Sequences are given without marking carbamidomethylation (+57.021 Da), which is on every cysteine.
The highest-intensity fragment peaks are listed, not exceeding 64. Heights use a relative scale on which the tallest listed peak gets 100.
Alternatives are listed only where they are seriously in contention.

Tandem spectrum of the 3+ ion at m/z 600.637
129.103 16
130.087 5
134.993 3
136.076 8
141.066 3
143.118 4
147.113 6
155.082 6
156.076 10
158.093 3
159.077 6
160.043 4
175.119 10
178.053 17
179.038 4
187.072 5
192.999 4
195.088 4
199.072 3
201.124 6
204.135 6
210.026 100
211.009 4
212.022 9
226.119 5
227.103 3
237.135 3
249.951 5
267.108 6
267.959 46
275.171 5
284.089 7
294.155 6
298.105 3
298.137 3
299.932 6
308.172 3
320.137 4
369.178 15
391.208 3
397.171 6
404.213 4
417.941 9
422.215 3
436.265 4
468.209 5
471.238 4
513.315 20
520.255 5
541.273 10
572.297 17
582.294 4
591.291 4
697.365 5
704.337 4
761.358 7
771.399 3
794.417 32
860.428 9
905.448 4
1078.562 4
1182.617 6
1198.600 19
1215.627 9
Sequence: EGDIAVHGVQPGVHEAGK - 99%
Elemental formula: C77H122N24O26 | Share of listed intensity explained: 35% | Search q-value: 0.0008 | Precursor neutral mass: 1798.889 Da
Explained peaks: 129.103 y1-18; 130.087 y1-17; 147.113 y1; 159.077 a2; 187.072 b2; 204.135 y2; 275.171 y3; 284.089 b3-18; 294.155 internal VHG; 308.172 internal AVH; 391.208 internal PGVH; 397.171 b4-18; 404.213 y4; 422.215 internal HGVQ; 468.209 b5-18; 520.255 internal PGVHE; 541.273 y5; 591.291 internal PGVHEA; 697.365 y7; 704.337 b7-18; 761.358 b8-18; 794.417 y8; 860.428 b9-18; 905.448 y9-17; 1078.562 y11; 1198.600 y12-17; 1215.627 y12

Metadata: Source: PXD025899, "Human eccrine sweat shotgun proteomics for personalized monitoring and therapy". Material from Homo sapiens was analysed. Recorded for this sample: material: eccrine sweat; clinical group: healthy. The peptides result from digestion with trypsin. The instrument in this experiment was Q Exactive Plus. Fragment m/z values are singly charged equivalents where a charge could be assigned, and as recorded otherwise.